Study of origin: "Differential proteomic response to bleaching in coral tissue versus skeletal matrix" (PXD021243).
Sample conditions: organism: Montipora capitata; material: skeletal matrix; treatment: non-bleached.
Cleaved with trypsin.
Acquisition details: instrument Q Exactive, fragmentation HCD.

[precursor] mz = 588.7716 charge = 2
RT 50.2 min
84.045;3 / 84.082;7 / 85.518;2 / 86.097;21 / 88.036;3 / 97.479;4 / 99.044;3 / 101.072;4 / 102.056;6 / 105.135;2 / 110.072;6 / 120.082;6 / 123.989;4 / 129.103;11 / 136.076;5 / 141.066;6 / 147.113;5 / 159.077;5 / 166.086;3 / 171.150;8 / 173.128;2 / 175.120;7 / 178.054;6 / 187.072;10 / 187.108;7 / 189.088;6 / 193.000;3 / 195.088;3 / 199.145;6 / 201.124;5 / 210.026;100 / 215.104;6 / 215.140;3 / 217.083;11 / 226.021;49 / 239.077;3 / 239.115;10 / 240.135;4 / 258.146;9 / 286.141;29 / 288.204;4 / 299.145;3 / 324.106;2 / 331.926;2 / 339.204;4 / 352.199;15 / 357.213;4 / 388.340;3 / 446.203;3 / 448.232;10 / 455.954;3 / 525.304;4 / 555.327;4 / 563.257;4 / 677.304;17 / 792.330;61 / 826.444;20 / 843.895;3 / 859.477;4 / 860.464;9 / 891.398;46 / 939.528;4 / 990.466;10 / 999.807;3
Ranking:
1. ADVVDNDSWR, near certain, 99%
PTMs: none
Calculated mass: 1175.5207 Da
Matched intensity: 33%
Observed mass: 1175.529 Da
Peptide ends: one end was not made by the enzyme
Peak identities: 159.077 -> a2, 175.120 -> y1, 187.072 -> b2, 258.146 -> a3, 286.141 -> b3, 446.203 -> y7++, 448.232 -> y3, 563.257 -> y4, 677.304 -> y5, 792.330 -> y6, 891.398 -> y7, 990.466 -> y8